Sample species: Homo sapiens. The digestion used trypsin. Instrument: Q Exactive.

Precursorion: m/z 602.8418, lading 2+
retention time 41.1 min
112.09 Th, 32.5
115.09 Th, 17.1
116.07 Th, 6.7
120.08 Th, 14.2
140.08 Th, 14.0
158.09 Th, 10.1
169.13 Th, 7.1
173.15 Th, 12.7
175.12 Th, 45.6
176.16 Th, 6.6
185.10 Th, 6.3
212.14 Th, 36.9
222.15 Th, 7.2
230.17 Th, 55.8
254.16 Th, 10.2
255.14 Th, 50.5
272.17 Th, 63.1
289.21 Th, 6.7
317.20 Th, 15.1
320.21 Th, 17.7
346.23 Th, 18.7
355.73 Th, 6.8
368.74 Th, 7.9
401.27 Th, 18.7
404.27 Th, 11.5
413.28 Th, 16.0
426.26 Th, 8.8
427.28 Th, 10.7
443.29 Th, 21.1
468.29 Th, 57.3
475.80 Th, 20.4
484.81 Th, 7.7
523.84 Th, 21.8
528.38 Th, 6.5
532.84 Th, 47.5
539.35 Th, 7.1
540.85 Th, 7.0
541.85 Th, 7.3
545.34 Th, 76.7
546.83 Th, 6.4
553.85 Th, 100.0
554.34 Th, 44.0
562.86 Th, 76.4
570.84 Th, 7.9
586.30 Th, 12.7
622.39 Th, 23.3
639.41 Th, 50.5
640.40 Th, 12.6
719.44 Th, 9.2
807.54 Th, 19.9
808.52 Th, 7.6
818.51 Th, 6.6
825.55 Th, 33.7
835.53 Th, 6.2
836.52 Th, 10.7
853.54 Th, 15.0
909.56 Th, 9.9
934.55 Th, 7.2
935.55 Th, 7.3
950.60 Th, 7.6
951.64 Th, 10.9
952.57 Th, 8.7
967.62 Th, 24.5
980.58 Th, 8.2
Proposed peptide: [TMT6plex]-GRIT[Phospho]PVPR - very high, 99%
Theoretical neutral mass: 1203.6692 Da
Explained intensity: 41%
Backbone bonds with an ion: 4 of 7
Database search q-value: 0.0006
From protein: KAT8 regulatory NSL complex subunit 2 (KANSL2, Q9H9L4)
Observed mass: 1203.669 Da
Annotated peaks: 175.12 y1, 272.17 y2, 468.29 y4, 443.29 b2, 158.09 y1-NH3, 254.16 y2-H2O, 255.14 y2-NH3, 426.26 b2-NH3, 539.35 b3-NH3, 639.41 b4-H3PO4, 320.21 b4-H3PO4(2+), 368.74 b5-H3PO4(2+), 835.53 b6-H3PO4, 528.38 a3, 553.85 precursor-H3PO4(2+), 112.09 immonium R-NH3, 230.17 intact tag